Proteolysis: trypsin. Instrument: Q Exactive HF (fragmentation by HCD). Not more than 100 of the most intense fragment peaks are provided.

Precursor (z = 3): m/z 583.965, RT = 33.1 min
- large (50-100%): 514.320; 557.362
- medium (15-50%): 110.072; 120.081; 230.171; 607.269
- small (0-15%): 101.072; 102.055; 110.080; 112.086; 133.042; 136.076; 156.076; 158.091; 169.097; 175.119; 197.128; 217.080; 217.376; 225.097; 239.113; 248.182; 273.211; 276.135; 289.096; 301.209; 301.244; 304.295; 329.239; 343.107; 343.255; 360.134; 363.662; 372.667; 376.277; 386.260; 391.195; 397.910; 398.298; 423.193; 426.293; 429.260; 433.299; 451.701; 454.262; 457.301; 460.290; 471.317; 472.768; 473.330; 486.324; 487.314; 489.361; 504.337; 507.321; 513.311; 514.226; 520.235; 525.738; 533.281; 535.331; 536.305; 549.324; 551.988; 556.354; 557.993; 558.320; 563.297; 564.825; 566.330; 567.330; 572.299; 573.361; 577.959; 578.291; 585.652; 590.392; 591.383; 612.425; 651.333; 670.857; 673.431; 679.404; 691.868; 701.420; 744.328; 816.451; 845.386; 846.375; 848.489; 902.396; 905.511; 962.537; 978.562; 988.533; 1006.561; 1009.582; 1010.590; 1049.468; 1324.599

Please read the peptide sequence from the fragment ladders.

For precursor m/z 583.965 and charge 3+: neutral mass 1748.873 Da.

From the C-terminus, the y series, with water plus one proton (19.018) as its origin:
y1 175.119: +156.101 = R
y3 391.195: +216.076 = a gap that could be D + T, or E + S
y4 520.235: +129.040 = E
y5 607.269: +87.034 = S
y6 744.328: +137.059 = H
y7 845.386: +101.058 = T
y8 902.396: +57.010 = G
y9 1049.468: +147.072 = F
y11 1324.599: +275.131 = a gap that could be F + Q
From: last y ion; to: whole peptide (MH+); difference: 425.28 = a gap that could be P + V, after taking off the terminal +229.16

The b-ion series, read from the N-terminus, with a start of 1.007 (one proton):
b2 426.293: +425.286 = a gap that could be P + V, after taking off the terminal +229.16
b3 573.361: +147.068 = F
b4 701.420: +128.059 = Q
b5 848.489: +147.069 = F
b6 905.511: +57.022 = G
b7 1006.561: +101.050 = T

These singly charged ions give only part of the sequence: [425.286 Da]FQFGTHSE[216.076 Da]R.

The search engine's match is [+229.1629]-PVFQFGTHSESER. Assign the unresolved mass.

425.286 = [+229.1629]-PV (calculated 425.284)
216.076 = SE (calculated 216.075)
The whole peptide comes to 1748.868 Da, against 1748.873 measured.

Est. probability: 99%
Peak identities: y1 (175.119) | y3 (391.195) | y4 (520.235) | y5 (607.269) | y6 (744.328) | y6 2+ (372.667) | y7 (845.386) | y7 2+ (423.193) | y8 (902.396) | y8 2+ (451.701) | y9 (1049.468) | y11 (1324.599) | b2 (426.293) | b3 (573.361) | b4 (701.420) | b5 (848.489) | b6 (905.511) | b7 (1006.561) | y1-NH3 (158.091) | y6-H2O 2+ (363.662) | a2 (398.298) | a7 (978.562) | p-H2O 3+ (577.959) | p-NH3 3+ (578.291) | imm(Q) (101.072) | imm(E) (102.055) | imm(H) (110.072) | imm(R-NH3) (112.086) | imm(F) (120.081) | tag ion (230.171)